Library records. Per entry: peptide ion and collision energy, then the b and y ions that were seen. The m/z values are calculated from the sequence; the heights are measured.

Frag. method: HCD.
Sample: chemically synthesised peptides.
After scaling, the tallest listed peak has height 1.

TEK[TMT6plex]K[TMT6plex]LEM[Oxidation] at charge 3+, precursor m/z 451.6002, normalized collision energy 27
166.053:0.36 <y1>
231.098:0.11 <b2>
294.681:0.10 <b3++>
295.096:0.13 <y2>
408.180:0.07 <y3>
473.310:0.55 <b4++>
529.852:0.74 <b5++>
561.852:0.16 <y5++>
594.374:1.00 <b6++>

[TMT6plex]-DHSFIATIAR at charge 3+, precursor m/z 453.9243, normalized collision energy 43
175.119:0.56 <y1>
241.632:0.59 <b2++>
246.156:0.10 <y2>
285.148:0.18 <b3++>
345.197:1.00 <b1>
358.682:0.01 <b4++>
359.240:0.08 <y3>
460.288:0.16 <y4>
482.256:0.58 <b2>
531.325:0.37 <y5>
569.288:0.26 <b3>
644.409:0.14 <y6>
716.357:0.04 <b4>
791.477:0.02 <y7>

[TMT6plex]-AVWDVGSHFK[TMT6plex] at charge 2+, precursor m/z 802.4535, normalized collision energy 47
301.207:1.00 <b1>
376.276:0.28 <y1>
400.276:0.44 <b2>
523.344:0.23 <y2>
586.355:0.08 <b3>
660.403:0.08 <y3>
701.382:0.51 <b4>
747.435:0.03 <y4>
800.450:0.05 <b5>
804.457:0.05 <y5>
857.472:0.07 <b6>
903.525:0.03 <y6>
944.504:0.03 <b7>
1018.552:0.02 <y7>

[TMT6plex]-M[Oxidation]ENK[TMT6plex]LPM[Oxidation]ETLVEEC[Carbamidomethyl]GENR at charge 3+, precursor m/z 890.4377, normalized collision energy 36
175.119:0.58 <y1>
289.162:0.97 <y2>
318.132:0.02 <y5++>
377.206:0.11 <b1>
418.204:0.05 <y3>
475.226:0.12 <y4>
489.278:0.38 <b4++>
506.248:0.12 <b2>
545.820:0.91 <b5++>
594.347:0.08 <b6++>
620.291:0.06 <b3>
635.257:0.74 <y5>
667.864:0.14 <b7++>
732.386:0.09 <b8++>
764.299:0.77 <y6>
782.909:0.15 <b9++>
790.340:0.08 <y13++>
839.451:0.23 <b10++>
888.986:0.11 <b11++>
893.342:0.92 <y7>
953.507:0.08 <b12++>
977.549:0.14 <b4>
992.410:1.00 <y8>
1025.511:0.05 <y15++>
1082.532:0.08 <y16++>
1090.633:0.17 <b5>
1105.494:0.77 <y9>
1126.554:0.03 <b15++>
1147.054:0.08 <y17++>
1206.542:0.70 <y10>
1335.584:0.44 <y11>
1482.620:0.05 <y12>
1579.673:0.27 <y13>
1692.757:0.03 <y14>

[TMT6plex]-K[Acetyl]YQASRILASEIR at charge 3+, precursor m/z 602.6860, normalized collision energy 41
175.119:0.67 <y1>
288.203:1.00 <y2>
346.202:0.06 <b3++>
381.721:0.03 <b4++>
400.276:0.30 <b1>
417.246:0.02 <y3>
425.237:0.02 <b5++>
503.288:0.13 <b6++>
504.278:0.11 <y4>
522.812:0.02 <y9++>
559.830:0.05 <b7++>
563.339:0.19 <b2>
575.315:0.21 <y5>
616.372:0.09 <b8++>
651.890:0.10 <b9++>
688.399:0.23 <y6>
691.398:0.19 <b3>
695.406:0.14 <b10++>
703.891:0.05 <y12++>
759.927:0.23 <b11++>
762.435:0.10 <b4>
801.483:0.14 <y7>
816.470:0.06 <b12++>
849.467:0.06 <b5>

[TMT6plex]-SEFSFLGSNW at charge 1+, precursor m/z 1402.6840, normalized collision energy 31
317.202:0.09 <b1>
319.140:0.01 <y2>
406.172:0.01 <y3>
446.245:0.35 <b2>
576.278:0.02 <y5>
593.313:0.36 <b3>
680.345:0.75 <b4>
723.346:0.01 <y6>
827.414:1.00 <b5>
940.498:0.77 <b6>
997.519:0.48 <b7>
1084.551:0.30 <b8>
1198.594:0.32 <b9>

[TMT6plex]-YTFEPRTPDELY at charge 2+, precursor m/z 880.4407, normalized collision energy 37
182.081:0.04 <y1>
295.165:0.03 <y2>
393.234:0.25 <b1>
494.281:0.21 <b2>
512.277:0.13 <b6++>
562.801:0.02 <b7++>
636.288:0.06 <y5>
641.350:0.25 <b3>
668.840:0.52 <b9++>
733.362:0.22 <b10++>
737.335:0.02 <y6>
770.392:0.95 <b4>
789.904:0.07 <b11++>
867.445:0.04 <b5>
990.489:1.00 <y8>
1119.532:0.04 <y9>
1266.600:0.09 <y10>
1336.673:0.03 <b9>
1367.648:0.23 <y11>

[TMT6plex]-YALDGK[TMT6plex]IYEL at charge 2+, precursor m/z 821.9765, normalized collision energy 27
393.234:0.28 <b1>
424.208:0.01 <y3>
464.271:0.19 <b2>
553.834:0.19 <b6++>
577.355:0.11 <b3>
610.376:0.45 <b7++>
691.908:0.49 <b8++>
692.382:1.00 <b4>
756.429:1.00 <b9++>
951.571:0.57 <y6>
1066.598:0.09 <y7>
1179.682:0.07 <y8>
1250.719:0.13 <y9>

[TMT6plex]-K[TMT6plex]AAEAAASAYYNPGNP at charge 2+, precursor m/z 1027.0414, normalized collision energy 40
116.071:0.20 <y1>
230.114:0.20 <y2>
287.135:0.11 <y3>
384.188:0.43 <y4>
579.848:1.00 <b8++>
587.428:0.56 <b1>
615.366:0.49 <b9++>
658.465:0.34 <b2>
696.898:0.11 <b10++>
729.502:0.20 <b3>
858.545:0.39 <b4>
929.582:0.40 <b5>
1000.619:0.35 <b6>
1071.656:0.24 <b7>
1158.688:0.24 <b8>
1229.725:0.20 <b9>
1392.789:0.08 <b10>

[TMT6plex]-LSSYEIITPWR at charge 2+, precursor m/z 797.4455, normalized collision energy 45
175.119:0.80 <y1>
343.254:0.43 <b1>
361.198:0.06 <y2>
430.286:0.27 <b2>
458.251:0.36 <y3>
517.318:0.36 <b3>
559.299:0.08 <y4>
626.322:0.01 <y10++>
672.383:0.06 <y5>
680.382:0.30 <b4>
785.467:0.11 <y6>
809.424:1.00 <b5>
914.509:0.02 <y7>
922.508:0.23 <b6>
1035.592:0.04 <b7>
1077.573:0.02 <y8>
1164.605:0.03 <y9>
1251.637:0.05 <y10>

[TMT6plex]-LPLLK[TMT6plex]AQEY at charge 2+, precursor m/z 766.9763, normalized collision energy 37
182.081:0.02 <y1>
343.254:0.93 <b1>
440.307:0.04 <b2>
512.370:0.11 <b5++>
547.889:0.08 <b6++>
553.391:0.14 <b3>
595.853:0.05 <y8++>
611.918:0.14 <b7++>
666.475:0.12 <b4>
676.439:0.14 <b8++>
867.477:0.21 <y5>
980.561:0.16 <y6>
1023.733:0.02 <b5>
1093.646:0.07 <y7>
1190.698:1.00 <y8>

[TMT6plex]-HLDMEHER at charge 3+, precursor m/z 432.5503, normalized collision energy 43
175.119:0.49 <y1>
184.118:0.16 <b1++>
240.660:0.02 <b2++>
298.174:0.35 <b3++>
304.162:0.24 <y2>
351.155:0.01 <y5++>
367.229:1.00 <b1>
441.220:0.29 <y3>
480.313:0.10 <b2>
570.263:0.15 <y4>
595.340:0.36 <b3>
701.304:0.11 <y5>
726.381:0.02 <b4>
816.331:0.05 <y6>
929.415:0.02 <y7>

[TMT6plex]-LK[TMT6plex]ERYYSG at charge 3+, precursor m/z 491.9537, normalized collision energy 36
163.071:1.00 <y2>
326.135:0.14 <y3>
343.254:0.21 <b1>
350.760:0.64 <b2++>
415.281:1.00 <b3++>
493.332:0.25 <b4++>
645.299:0.29 <y5>
656.395:0.11 <b6++>
774.342:0.11 <y6>